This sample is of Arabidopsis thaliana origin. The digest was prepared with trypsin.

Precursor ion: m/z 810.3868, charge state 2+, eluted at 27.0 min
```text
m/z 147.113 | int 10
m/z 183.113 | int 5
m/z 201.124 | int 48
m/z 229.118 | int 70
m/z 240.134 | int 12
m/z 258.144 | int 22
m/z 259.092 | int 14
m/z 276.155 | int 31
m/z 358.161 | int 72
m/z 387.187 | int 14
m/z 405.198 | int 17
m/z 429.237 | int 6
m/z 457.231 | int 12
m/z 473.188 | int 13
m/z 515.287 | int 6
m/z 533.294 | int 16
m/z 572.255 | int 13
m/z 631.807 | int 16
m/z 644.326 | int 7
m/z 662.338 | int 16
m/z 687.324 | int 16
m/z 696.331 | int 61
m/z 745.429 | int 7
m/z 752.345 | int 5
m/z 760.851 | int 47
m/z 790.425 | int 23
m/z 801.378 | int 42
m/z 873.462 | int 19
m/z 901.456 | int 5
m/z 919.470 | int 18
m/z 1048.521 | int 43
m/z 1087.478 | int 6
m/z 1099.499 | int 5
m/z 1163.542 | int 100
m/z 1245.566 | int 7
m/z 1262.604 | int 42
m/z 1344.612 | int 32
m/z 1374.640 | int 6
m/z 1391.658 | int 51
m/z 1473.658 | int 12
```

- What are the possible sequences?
  VEEVDEEKEKEEK (0.99)

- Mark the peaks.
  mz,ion
147.11,y1
201.12,a2
229.12,b2
258.14,y2-18
259.09,EE internal
276.16,y2
358.16,b3
387.19,y3-18
405.20,y3
429.24,a4
457.23,b4
473.19,EEVD internal
515.29,y4-18
533.29,y4
572.26,b5
631.81,y10^2
644.33,y5-18
662.34,y5
687.32,y11-18^2
696.33,y11^2
752.35,y12-17^2
760.85,y12^2
790.43,y6
801.38,prec-18^2
901.46,y7-18
919.47,y7
1048.52,y8
1087.48,b9
1163.54,y9
1262.60,y10
1344.61,b11
1374.64,y11-17
1391.66,y11
1473.66,b12

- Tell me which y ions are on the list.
  y1, y2, y3, y4, y5, y6, y7, y8, y9, y10, y11 and y12.

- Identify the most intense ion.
  The signal at m/z 1163.542 corresponds to y9, namely the last 9 residues (DEEKEKEEK), charge 1+.

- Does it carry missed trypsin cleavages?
  Yes; the enzyme missed 2, after K8 and K10.

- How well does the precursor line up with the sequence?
  m/z calculated: 810.3860. Resulting error: +1.0 ppm.